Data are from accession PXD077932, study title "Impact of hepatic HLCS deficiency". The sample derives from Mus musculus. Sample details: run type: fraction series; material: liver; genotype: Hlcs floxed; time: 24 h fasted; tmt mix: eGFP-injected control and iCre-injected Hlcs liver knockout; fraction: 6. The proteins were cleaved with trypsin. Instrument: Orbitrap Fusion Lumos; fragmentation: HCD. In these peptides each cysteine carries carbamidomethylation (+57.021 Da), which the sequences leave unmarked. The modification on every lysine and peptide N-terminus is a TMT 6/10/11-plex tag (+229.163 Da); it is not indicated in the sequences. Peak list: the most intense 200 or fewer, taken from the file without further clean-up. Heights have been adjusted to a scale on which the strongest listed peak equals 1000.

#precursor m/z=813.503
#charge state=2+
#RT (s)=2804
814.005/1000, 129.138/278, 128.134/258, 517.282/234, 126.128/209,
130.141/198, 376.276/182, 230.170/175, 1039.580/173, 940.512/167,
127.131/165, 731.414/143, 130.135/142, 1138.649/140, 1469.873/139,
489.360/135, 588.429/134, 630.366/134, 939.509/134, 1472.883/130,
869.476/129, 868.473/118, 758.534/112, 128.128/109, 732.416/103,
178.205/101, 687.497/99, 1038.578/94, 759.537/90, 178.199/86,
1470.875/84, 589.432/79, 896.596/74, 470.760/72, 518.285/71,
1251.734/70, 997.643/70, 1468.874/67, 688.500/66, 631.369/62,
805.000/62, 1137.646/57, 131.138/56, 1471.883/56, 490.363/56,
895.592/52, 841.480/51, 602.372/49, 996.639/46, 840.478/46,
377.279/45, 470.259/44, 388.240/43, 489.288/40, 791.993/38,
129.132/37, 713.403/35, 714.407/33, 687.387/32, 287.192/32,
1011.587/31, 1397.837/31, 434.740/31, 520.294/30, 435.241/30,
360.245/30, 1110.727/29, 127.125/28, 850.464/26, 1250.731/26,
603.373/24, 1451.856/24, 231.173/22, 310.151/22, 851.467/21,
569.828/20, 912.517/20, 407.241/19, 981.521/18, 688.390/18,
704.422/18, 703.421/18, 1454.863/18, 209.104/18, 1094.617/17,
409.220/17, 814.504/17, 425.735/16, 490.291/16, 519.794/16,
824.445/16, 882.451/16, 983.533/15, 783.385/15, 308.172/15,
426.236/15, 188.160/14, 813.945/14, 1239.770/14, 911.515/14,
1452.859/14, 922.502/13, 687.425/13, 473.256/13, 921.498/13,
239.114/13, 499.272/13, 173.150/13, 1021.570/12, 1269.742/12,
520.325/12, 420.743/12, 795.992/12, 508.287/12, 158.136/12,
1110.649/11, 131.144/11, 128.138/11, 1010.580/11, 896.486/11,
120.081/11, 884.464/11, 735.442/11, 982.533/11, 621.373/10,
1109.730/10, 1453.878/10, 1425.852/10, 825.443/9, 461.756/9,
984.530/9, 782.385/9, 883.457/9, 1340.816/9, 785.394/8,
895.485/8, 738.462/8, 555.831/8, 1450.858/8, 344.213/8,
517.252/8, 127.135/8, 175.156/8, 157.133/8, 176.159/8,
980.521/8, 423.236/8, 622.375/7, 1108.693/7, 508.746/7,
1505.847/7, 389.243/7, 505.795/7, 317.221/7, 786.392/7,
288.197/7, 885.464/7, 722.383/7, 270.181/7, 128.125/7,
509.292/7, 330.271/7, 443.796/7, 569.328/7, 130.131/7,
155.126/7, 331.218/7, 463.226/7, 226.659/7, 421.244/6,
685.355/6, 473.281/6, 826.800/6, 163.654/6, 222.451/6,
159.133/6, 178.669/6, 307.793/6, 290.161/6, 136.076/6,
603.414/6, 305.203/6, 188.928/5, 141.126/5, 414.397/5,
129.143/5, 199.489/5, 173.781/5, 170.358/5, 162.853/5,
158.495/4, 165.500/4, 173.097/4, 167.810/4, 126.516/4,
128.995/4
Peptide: GTEITHAVVIK [very high, 99%]
PTMs: only the fixed ones; Intensity explained: 57%; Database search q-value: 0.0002; Protein: Eukaryotic translation initiation factor 3 subunit C (Eif3c, Q8R1B4); Protein positions: 319-329; Taxon: Mus musculus; Stretches of unproven order: none
Matched peaks:
126.128  reporter
127.125  reporter
127.131  reporter
127.135  reporter
128.125  reporter
128.128  reporter
128.134  reporter
128.138  reporter
129.132  reporter
129.138  reporter
129.143  reporter
130.131  reporter
130.135  reporter
130.141  reporter
131.138  reporter
131.144  reporter
209.104  int(HA)
230.170  whole tag
231.173  whole tag iso1
239.114  int(TH)
270.181  int(AVV)
287.192  b1
288.197  b1 iso1
308.172  int(HAV)
310.151  int(THA)
360.245  a2
376.276  y1
377.279  y1 iso1
388.240  b2
389.243  b2 iso1
407.241  int(HAVV)
409.220  int(THAV)
423.236  int(ITHA)
425.735  b6-18^2
426.236  b6-18^2 iso1
434.740  b6^2
435.241  b6^2 iso1
470.259  b7^2
489.288  a3
489.360  y2
490.291  a3 iso1
490.363  y2 iso1
499.272  b3-18
517.282  b3
518.285  b3 iso1
519.794  b8^2
569.328  b9^2
588.429  y3
589.432  y3 iso1
602.372  a4
603.373  a4 iso1
630.366  b4
631.369  b4 iso1
687.497  y4
688.500  y4 iso1
703.421  a5
713.403  b5-18
714.407  b5-18 iso1
731.414  b5
732.416  b5 iso1
758.534  y5
759.537  y5 iso1
840.478  a6
850.464  b6-18
851.467  b6-18 iso1
868.473  b6
869.476  b6 iso1
895.592  y6
911.515  a7
921.498  b7-18
922.502  b7-18 iso1
939.509  b7
996.639  y7
1010.580  a8
1038.578  b8
1109.730  y8
1137.646  b9
1250.731  b10